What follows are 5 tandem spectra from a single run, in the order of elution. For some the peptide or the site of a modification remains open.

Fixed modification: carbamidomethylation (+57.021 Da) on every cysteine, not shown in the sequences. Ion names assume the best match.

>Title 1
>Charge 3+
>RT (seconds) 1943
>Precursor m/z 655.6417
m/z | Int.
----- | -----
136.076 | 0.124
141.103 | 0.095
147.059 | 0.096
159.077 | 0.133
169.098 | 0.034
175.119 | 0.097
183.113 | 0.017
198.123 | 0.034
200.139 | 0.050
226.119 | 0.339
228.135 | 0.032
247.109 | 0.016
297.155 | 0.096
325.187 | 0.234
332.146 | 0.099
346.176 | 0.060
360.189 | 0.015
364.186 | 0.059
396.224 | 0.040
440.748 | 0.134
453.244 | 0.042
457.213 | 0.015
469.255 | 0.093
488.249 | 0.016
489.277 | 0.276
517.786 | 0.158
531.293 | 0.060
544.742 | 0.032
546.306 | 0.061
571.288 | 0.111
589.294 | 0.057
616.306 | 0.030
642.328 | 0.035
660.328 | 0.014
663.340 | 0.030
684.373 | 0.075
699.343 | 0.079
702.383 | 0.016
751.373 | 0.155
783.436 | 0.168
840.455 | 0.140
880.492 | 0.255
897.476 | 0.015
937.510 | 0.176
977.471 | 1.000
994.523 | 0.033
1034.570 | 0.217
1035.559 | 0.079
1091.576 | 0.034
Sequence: unidentified

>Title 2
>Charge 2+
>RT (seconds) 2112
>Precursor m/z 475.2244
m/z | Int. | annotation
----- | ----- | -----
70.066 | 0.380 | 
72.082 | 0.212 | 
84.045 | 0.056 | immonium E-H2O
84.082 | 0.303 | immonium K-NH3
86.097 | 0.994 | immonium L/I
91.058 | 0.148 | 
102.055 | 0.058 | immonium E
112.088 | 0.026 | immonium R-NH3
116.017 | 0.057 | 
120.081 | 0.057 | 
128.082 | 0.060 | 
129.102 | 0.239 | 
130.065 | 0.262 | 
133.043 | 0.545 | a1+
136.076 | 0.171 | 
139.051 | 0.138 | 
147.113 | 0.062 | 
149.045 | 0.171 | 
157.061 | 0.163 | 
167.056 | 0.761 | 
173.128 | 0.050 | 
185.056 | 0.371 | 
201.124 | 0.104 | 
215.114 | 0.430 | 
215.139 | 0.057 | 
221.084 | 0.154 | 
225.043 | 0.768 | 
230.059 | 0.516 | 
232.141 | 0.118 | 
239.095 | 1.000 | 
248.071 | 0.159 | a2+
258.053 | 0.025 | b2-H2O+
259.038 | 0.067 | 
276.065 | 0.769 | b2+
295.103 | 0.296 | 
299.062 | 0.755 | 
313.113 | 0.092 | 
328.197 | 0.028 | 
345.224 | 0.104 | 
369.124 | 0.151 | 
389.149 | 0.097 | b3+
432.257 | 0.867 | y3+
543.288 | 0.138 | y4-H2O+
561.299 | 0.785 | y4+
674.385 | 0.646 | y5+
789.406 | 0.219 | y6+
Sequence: CDLEKER [70%]

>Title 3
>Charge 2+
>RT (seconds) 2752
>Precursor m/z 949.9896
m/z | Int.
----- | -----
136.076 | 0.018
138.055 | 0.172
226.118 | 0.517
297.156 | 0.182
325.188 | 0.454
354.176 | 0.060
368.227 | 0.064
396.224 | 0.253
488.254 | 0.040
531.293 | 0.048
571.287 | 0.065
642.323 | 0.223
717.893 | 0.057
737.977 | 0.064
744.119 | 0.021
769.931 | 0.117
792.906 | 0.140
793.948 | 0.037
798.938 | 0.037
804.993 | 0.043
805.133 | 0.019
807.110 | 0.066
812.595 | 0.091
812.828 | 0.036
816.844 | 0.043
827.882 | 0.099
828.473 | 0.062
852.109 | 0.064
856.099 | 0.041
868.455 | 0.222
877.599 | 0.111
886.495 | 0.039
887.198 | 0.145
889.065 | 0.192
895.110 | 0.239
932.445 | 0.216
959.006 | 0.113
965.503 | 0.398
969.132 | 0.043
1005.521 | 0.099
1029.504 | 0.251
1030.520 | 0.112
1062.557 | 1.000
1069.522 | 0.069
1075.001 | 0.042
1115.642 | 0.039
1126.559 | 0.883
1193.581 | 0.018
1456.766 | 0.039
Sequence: not identified

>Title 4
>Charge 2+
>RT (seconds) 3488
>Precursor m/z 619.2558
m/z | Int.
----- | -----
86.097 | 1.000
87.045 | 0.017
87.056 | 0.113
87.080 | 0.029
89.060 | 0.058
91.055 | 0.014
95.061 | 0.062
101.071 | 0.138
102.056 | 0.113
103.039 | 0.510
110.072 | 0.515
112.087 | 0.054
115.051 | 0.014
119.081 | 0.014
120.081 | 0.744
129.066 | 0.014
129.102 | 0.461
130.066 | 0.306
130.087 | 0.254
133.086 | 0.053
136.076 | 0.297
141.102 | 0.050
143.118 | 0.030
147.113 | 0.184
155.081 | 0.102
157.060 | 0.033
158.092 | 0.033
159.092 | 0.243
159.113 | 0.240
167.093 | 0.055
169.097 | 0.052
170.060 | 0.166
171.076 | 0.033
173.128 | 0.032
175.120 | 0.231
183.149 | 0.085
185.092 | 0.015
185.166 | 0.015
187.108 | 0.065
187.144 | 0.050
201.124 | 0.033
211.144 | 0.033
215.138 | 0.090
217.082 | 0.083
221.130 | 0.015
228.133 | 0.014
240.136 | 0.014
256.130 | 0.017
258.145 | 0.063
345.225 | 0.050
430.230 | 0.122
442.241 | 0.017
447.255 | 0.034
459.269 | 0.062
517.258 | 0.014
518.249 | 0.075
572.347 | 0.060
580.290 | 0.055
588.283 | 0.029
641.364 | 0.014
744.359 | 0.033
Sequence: none found

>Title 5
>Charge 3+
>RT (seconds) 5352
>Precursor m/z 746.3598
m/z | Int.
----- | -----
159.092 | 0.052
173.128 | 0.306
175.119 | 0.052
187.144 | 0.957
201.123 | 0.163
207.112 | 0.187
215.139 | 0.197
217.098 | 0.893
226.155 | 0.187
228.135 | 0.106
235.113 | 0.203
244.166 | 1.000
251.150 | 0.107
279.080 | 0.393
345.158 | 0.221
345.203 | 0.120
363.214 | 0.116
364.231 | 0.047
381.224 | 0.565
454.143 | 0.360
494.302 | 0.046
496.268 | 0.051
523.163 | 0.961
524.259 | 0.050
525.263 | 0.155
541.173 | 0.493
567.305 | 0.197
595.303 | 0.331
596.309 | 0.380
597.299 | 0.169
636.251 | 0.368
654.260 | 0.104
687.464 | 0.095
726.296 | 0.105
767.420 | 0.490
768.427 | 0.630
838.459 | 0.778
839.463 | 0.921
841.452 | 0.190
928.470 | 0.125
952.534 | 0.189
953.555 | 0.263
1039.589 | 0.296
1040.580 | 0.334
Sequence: not identified

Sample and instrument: Source species: Arabidopsis thaliana. Sample details: strain: Col-0; material: roots; treatment: naphthyl acetic acid; dose: 5 µM; time: 3 days after treatment (17 days growth); medium: 0.3x Murashige and Skoog, 1% sucrose, liquid; extract: anti-GFP co-immunoprecipitation of crosslinked microsomes. Protein digestion was performed with trypsin. Instrument used: Q Exactive.